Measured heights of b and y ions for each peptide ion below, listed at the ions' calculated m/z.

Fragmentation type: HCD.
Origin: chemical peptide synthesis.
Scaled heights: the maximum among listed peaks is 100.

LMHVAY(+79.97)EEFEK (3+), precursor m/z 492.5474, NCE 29
147.113;74 <y1>
276.155;26 <y2>
382.191;53 <b3>
398.167;10 <b6 2+>
423.224;53 <y3>
481.259;23 <b4>
498.192;7 <y7 2+>
552.296;64 <b5>
616.255;54 <y9 2+>
681.309;37 <y5>
681.775;100 <y10 2+>
795.326;34 <b6>
924.339;55 <y6>
995.376;53 <y7>
1053.411;22 <b8>
1094.444;66 <y8>

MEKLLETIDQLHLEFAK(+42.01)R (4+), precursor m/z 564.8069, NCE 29
175.119;2 <y1>
261.090;3 <b2>
345.224;2 <y2>
416.262;2 <y3>
471.761;16 <y7 2+>
502.269;3 <b4>
528.303;9 <y8 2+>
563.330;9 <y4>
592.333;12 <y9 2+>
615.353;7 <b5>
649.846;100 <y10 2+>
666.046;13 <y16 3+>
692.373;18 <y5>
706.388;31 <y11 2+>
709.060;12 <y17 3+>
744.396;3 <b6>
756.912;36 <y12 2+>
805.457;15 <y6>
821.433;16 <y13 2+>
845.444;12 <b7>
877.975;8 <y14 2+>
934.517;8 <y15 2+>
942.516;14 <y7>
1055.600;3 <y8>

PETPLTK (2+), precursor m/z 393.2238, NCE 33
147.113;58 <y1>
227.103;70 <b2>
229.652;2 <y4 2+>
248.160;90 <y2>
328.150;59 <b3>
361.245;15 <y3>
425.203;4 <b4>
458.297;100 <y4>
538.287;11 <b5>
559.345;53 <y5>
688.388;46 <y6>

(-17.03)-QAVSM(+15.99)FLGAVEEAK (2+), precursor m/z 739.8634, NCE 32
147.113;19 <y1>
218.150;17 <y2>
282.145;14 <b3>
347.193;12 <y3>
369.177;15 <b4>
476.235;25 <y4>
516.212;22 <b5>
555.779;3 <y10 2+>
575.304;20 <y5>
599.295;7 <y11 2+>
646.341;13 <y6>
663.281;13 <b6>
703.362;100 <y7>
776.365;4 <b7>
816.446;56 <y8>
833.386;4 <b8>
904.423;3 <b9>
963.515;60 <y9>
1197.582;8 <y11>

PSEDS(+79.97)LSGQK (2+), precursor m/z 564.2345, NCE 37
147.113;100 <y1>
185.092;88 <b2>
275.171;18 <y2>
314.135;18 <b3>
332.193;64 <y3>
419.225;78 <y4>
429.162;29 <b4>
532.309;18 <y5>
1030.409;28 <y9>

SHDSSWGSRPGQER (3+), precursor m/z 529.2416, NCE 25
175.119;2 <y1>
225.098;31 <b2>
340.125;6 <b3>
443.728;2 <y8 2+>
500.715;3 <b9 2+>
536.768;3 <y9 2+>
580.284;5 <y10 2+>
586.294;3 <y5>
623.800;23 <y11 2+>
681.313;100 <y12 2+>
706.303;3 <b13 2+>

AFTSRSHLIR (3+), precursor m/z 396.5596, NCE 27
175.119;8 <y1>
219.113;5 <b2>
288.203;3 <y2>
391.243;1 <y6 2+>
401.287;5 <y3>
434.759;15 <y7 2+>
485.283;100 <y8 2+>
538.346;1 <y4>
558.817;38 <y9 2+>
625.378;3 <y5>

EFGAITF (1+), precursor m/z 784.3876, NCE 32
166.086;7 <y1>
267.134;50 <y2>
277.118;19 <b2>
334.140;82 <b3>
380.218;5 <y3>
405.177;100 <b4>
518.261;14 <b5>
619.309;5 <b6>

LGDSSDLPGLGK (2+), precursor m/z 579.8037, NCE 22
171.113;25 <b2>
204.134;35 <y2>
286.140;35 <b3>
373.172;20 <b4>
374.240;5 <y4>
460.204;10 <b5>
471.293;100 <y5>
494.751;15 <y10 2+>
523.262;5 <y11 2+>
575.231;20 <b6>
584.377;25 <y6>
688.315;40 <b7>
699.404;35 <y7>
786.436;50 <y8>
873.468;35 <y9>
955.473;20 <b10>
988.495;35 <y10>
1045.516;45 <y11>

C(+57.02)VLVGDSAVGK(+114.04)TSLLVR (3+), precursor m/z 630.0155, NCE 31
175.119;31 <y1>
260.106;80 <b2>
274.187;8 <y2>
373.190;37 <b3>
387.271;14 <y3>
472.259;9 <b4>
494.301;19 <y8 2+>
500.355;8 <y4>
543.835;16 <y9 2+>
587.388;25 <y5>
688.435;61 <y6>
708.894;34 <y13 2+>
758.428;36 <y14 2+>
814.970;36 <y15 2+>
901.445;4 <b9>
930.573;12 <y7>
987.595;100 <y8>
1086.663;28 <y9>
1157.700;7 <y10>
1244.732;6 <y11>

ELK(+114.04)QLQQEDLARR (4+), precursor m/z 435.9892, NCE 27
175.119;7 <y1>
243.134;2 <b2>
258.174;19 <y4 2+>
315.688;9 <y5 2+>
339.181;1 <y8 3+>
376.876;3 <y9 3+>
380.209;22 <y6 2+>
444.238;100 <y7 2+>
508.268;65 <y8 2+>
515.341;4 <y4>
537.969;3 <y12 3+>
564.810;35 <y9 2+>
613.330;4 <b4>
628.839;6 <y10 2+>
630.368;1 <y5>

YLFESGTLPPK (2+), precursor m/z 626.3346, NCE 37
147.113;4 <y1>
244.166;22 <y2>
277.155;16 <b2>
341.218;100 <y3>
424.223;1 <b3>
454.302;3 <y4>
612.372;3 <y6>
699.404;11 <y7>
828.446;8 <y8>
975.515;12 <y9>
1088.599;1 <y10>

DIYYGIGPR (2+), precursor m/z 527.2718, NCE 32
175.119;3 <y1>
229.118;34 <b2>
272.172;3 <y2>
329.193;21 <y3>
392.182;10 <b3>
413.216;2 <y7 2+>
442.277;8 <y4>
499.299;74 <y5>
612.266;2 <b5>
662.362;72 <y6>
825.425;100 <y7>

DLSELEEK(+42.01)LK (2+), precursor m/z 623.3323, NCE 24
147.113;12 <y1>
229.118;52 <b2>
260.197;6 <y2>
316.150;17 <b3>
401.239;3 <y6 2+>
430.302;9 <y3>
445.193;14 <b4>
465.761;2 <y7 2+>
509.277;35 <y8 2+>
558.277;10 <b5>
559.345;20 <y4>
565.819;2 <y9 2+>
687.320;5 <b6>
688.388;54 <y5>
801.472;59 <y6>
816.362;2 <b7>
930.514;32 <y7>
986.468;5 <b8>
1017.546;100 <y8>
1099.552;6 <b9>